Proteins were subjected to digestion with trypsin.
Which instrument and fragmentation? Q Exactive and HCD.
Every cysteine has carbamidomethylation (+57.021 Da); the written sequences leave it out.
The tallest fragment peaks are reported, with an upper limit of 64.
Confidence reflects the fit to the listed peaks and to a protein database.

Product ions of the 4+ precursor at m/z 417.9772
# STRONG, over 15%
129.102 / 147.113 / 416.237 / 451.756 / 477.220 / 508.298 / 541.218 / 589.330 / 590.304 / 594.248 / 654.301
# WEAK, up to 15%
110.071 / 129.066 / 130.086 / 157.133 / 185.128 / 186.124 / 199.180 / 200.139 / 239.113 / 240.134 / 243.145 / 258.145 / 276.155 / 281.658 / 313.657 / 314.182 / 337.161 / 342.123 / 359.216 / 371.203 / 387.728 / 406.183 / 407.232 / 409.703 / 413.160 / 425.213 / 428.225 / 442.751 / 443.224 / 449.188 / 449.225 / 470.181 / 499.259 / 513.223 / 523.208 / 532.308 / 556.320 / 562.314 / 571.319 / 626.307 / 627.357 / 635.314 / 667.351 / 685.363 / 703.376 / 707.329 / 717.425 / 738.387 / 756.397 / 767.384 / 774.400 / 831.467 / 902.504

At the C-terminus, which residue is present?
K, that is, lysine.

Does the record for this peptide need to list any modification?
Yes, list oxidation on M1.

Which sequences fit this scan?
1. M(+15.99)GHAGAIIAGGKGGAKEK 0.99

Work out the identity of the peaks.
imm H (110.071); AG internal (129.066); y1-H2O (129.102); y1-NH3 (130.086); y1 (147.113); AI-CO internal (157.133); AI internal (185.128); GK internal (186.124); AK internal (200.139); GGK internal (243.145); y2-H2O (258.145); y2 (276.155); AGGK internal (314.182); HAGA internal (337.161); b3 (342.123); y7^2 (359.216); y8^2 (387.728); b5-CH4SO (406.183); y9-H2O^2 (407.232); b4 (413.160); y9^2 (416.237); y10-H2O^2 (442.751); y10^2 (451.756); b5 (470.181); b6-CH4SO (477.220); y11^2 (508.298); a6 (513.223); b6-H2O (523.208); y5 (532.308); b6 (541.218); y6-H2O (571.319); y6 (589.330); b7-CH4SO (590.304); a7 (626.307); b7 (654.301); y7 (717.425); b8 (767.384); y9 (831.467); y10 (902.504)

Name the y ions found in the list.
y1, y2, y5, y6, y7, y8, y9, y10 and y11.

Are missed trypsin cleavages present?
The peptide has 2, after K12 and K16.

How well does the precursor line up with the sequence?
The expected m/z is 417.9767, making the error +1.2 ppm.